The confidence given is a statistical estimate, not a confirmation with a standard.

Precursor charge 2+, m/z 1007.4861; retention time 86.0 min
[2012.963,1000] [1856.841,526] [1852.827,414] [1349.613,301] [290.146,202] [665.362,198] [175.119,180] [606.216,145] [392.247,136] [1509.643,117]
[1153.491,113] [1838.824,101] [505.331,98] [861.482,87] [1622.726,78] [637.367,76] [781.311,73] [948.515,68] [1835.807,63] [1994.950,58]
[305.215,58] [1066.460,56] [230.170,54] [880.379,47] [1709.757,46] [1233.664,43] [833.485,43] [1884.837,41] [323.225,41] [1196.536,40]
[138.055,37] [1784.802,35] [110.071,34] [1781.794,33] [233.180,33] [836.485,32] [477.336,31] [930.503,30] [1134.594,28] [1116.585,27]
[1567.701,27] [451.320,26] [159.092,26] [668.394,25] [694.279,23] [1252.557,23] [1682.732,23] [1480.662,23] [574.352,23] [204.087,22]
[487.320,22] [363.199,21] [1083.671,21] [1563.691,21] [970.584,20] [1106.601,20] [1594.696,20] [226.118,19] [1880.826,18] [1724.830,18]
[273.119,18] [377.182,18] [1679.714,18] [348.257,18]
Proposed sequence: [TMTpro]-SLC[Carbamidomethyl]PVSWVSAW[Dioxidation]DDR
Certainty: highly likely, 85%
Other candidates: nothing close
Modifications: a TMTpro tag on the N-terminus, carbamidomethylation on C3 and dioxidation on W11
Elemental formula: C82[13C]7H133N21[15N]2O28S
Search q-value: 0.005
Observed mass: 2012.958 Da
Peak assignments: 159.092: immonium W, 175.119: y1, 273.119: y2-NH3, 290.146: y2, 305.215: cleaved tag, 392.247: b1, 477.336: a2, 487.320: b2-H2O, 505.331: b2, 606.216: y4-NH3, 637.367: a3, 665.362: b3, 694.279: y5, 781.311: y6, 833.485: a5, 861.482: b5, 880.379: y7, 930.503: b6-H2O, 948.515: b6, 1066.460: y8, 1106.601: a7, 1116.585: b7-H2O, 1134.594: b7, 1153.491: y9, 1233.664: b8, 1252.557: y10, 1349.613: y11, 1509.643: y12, 1622.726: y13, 1724.830: b12

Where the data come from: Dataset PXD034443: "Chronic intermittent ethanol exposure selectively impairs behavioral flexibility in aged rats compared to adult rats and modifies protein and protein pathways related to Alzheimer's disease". Sample species: Rattus norvegicus. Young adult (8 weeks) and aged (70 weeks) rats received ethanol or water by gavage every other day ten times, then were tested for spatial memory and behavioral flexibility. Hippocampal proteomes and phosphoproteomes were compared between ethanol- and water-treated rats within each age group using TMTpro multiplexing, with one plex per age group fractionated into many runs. Sample conditions: material: hippocampus; time: aged (70 weeks old at start); tmt mix: ethanol gavage and water gavage rats; fraction: 7. The protein sample was treated with trypsin for digestion. MS used: Q Exactive HF.